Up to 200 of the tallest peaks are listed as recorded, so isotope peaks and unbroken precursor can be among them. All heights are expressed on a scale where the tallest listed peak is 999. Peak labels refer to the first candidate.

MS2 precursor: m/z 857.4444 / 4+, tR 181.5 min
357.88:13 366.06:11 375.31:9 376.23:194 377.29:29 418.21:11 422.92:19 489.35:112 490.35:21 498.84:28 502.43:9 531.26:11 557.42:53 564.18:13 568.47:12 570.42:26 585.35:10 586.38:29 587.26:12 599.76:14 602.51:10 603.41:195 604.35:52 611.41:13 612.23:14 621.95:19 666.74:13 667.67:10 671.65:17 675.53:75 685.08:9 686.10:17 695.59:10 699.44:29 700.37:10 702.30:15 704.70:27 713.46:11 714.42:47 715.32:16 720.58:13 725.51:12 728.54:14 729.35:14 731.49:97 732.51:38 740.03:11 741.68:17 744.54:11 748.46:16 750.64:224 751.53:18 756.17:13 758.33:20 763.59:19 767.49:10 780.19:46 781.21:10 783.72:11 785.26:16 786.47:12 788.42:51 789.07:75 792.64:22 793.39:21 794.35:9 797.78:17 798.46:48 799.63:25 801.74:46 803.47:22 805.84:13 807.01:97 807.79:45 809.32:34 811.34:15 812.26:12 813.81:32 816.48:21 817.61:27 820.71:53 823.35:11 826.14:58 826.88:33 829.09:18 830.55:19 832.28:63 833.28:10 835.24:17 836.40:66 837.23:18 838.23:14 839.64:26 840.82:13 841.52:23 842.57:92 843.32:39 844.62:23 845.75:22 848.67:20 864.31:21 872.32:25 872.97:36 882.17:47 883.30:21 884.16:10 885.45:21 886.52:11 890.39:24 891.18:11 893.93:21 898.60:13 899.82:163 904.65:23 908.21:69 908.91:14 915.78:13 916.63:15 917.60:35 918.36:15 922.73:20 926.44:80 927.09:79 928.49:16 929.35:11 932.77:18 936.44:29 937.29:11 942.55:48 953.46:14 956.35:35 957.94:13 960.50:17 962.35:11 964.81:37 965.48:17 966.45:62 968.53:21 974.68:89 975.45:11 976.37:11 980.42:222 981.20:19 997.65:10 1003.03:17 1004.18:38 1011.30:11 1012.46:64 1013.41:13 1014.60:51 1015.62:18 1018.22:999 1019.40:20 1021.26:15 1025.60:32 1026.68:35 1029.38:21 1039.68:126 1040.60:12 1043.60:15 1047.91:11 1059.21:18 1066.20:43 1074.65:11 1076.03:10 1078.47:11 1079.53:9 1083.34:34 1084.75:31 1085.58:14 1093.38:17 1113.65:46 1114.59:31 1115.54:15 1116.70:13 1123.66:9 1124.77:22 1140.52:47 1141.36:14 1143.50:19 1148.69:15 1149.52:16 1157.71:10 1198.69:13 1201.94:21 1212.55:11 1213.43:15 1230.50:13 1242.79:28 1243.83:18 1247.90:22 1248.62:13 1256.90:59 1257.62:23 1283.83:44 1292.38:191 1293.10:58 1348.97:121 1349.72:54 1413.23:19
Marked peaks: 376.23 is y1, 489.35 is y2, 603.41 is y3, 731.49 is y4, 844.62 is y5, 570.42 is b3, 699.44 is b4, 798.46 is b5, 885.45 is b6, 1014.60 is b7, 1113.65 is b8, 1242.79 is b9, 750.64 is b11^2, 807.01 is b12^2, 842.57 is b13^2, 1292.38 is b21^2, 1348.97 is b22^2, 1018.22 is b25^3, 377.29 is y1 M+1, 490.35 is y2 M+1, 604.35 is y3 M+1, 700.37 is b4 M+1, 732.51 is y4 M+1, 799.63 is b5 M+1, 886.52 is b6 M+1, 1015.62 is b7 M+1, 1114.59 is b8 M+1, 1243.83 is b9 M+1
Proposed sequence: (+229.16)-NLLEVSEVEQELAC(+57.02)QNDHSSALQNIK(+229.16)
Match confidence: high, 99%
Modifications: a TMT 6/10/11-plex tag on the N-terminus, carbamidomethylation on C14 and a TMT 6/10/11-plex tag on K26
Chemical formula: C139[13C]8H242N38[15N]2O51S
Calculated monoisotopic mass: 3425.7502 Da
Matched intensity: 39%
Backbone bonds with an ion: 15 of 25
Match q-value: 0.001
Protein: Vacuolar protein sorting-associated protein 45 (VPS45, Q9NRW7)
Location: 346-371
Order taken from the database: N1-L3, Q10-E11, C14-A21

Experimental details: Sample origin: Homo sapiens. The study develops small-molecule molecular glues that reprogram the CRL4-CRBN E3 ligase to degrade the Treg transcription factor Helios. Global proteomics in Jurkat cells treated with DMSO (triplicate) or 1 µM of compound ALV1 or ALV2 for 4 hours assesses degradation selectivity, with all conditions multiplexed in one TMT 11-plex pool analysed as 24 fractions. The sample: run type: fraction series; strain: Jurkat; material: cells; health: T-cell acute lymphoblastic leukemia cell line; time: 4 hours; tmt channels: vehicle (DMSO) x3, ALV1 1 µM, ALV2 1 µM; fraction: 2. For digestion, trypsin was used. Fragmentation: CID; instrument: Orbitrap Fusion Lumos. Expect fragment mass errors of up to 0.5 m/z.